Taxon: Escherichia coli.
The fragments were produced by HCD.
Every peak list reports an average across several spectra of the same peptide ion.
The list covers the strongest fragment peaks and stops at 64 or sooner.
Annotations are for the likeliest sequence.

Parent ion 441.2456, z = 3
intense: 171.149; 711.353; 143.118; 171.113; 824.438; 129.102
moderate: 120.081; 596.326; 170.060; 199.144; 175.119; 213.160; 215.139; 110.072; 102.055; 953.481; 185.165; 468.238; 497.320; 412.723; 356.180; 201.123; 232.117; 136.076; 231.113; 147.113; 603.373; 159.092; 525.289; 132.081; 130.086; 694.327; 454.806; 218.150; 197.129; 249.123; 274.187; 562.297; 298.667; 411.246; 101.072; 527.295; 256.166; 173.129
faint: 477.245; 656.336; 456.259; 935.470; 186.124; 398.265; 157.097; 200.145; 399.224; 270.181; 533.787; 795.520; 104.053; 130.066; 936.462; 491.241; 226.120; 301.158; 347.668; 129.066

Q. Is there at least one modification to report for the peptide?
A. Yes, the peptide is modified: deamidation on N7.

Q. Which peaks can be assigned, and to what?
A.
| m/z | ion |
|---|---|
| 175.119 | y1 |
| 274.187 | y2 |
| 411.246 | y3 |
| 525.289 | y4 |
| 596.326 | y5 |
| 298.667 | y5++ |
| 711.353 | y6 |
| 356.180 | y6++ |
| 824.438 | y7 |
| 412.723 | y7++ |
| 953.481 | y8 |
| 477.245 | y8++ |
| 533.787 | y9++ |
| 562.297 | y10++ |
| 199.144 | b2 |
| 256.166 | b3 |
| 694.327 | y6-NH3 |
| 347.668 | y6-NH3++ |
| 935.470 | y8-H2O |
| 936.462 | y8-NH3 |
| 468.238 | y8-H2O++ |
| 171.149 | a2 |
| 129.102 | int VG-CO |
| 143.118 | int GL-CO |
| 157.097 | int VG |
| 171.113 | int GL |
| 270.181 | int VGL |
| 399.224 | int VGLE |
| 102.055 | immonium E |
| 110.072 | immonium H |
| 200.145 | b2 isotope |

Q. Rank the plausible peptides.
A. VVGLEIN[Deamidated]ANHVR
Probability: 99%
Competing matches: n/a

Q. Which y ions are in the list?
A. y1, y2, y3, y4, y5, y6, y7, y8, y9 and y10.

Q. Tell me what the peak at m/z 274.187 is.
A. Peak m/z 274.187 -> y2: the last 2 residues (VR), charge 1+.

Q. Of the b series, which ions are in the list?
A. b2 and b3.

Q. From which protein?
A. 1,4-dihydroxy-2-naphthoyl-CoA hydrolase (menI, P77781), residues 80 to 91.